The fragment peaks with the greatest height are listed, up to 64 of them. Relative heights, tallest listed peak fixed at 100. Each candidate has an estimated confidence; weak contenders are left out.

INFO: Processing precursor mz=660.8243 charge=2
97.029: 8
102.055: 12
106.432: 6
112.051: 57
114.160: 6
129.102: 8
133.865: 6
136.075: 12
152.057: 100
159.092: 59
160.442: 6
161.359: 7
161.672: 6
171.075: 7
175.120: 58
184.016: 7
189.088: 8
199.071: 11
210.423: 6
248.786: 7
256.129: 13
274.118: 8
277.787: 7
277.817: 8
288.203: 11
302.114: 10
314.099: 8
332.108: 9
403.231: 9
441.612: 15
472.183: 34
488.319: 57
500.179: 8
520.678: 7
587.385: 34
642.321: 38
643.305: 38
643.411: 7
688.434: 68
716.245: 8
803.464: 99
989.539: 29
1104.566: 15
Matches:
#1 ESDWDTVTVLR 99%
Formula: C57H89N15O21
Monoisotopic mass: 1319.6357 Da
Precursor mass error: -1.3 ppm
Cleavages seen: 8 of 10
Order taken from the database: E1-S2, T8-V9
What each peak is:
a1 102.055
imm W 159.092
y1 175.120
a2 189.088
b2-H2O 199.071
DW-CO internal 274.118
y2 288.203
DW internal 302.114
b3-H2O 314.099
b3 332.108
y4 488.319
b4-H2O 500.179
y5 587.385
y6 688.434
b6-H2O 716.245
y7 803.464
y8 989.539
y9 1104.566

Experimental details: Biological source: Homo sapiens. MS/MS fragmentation: HCD.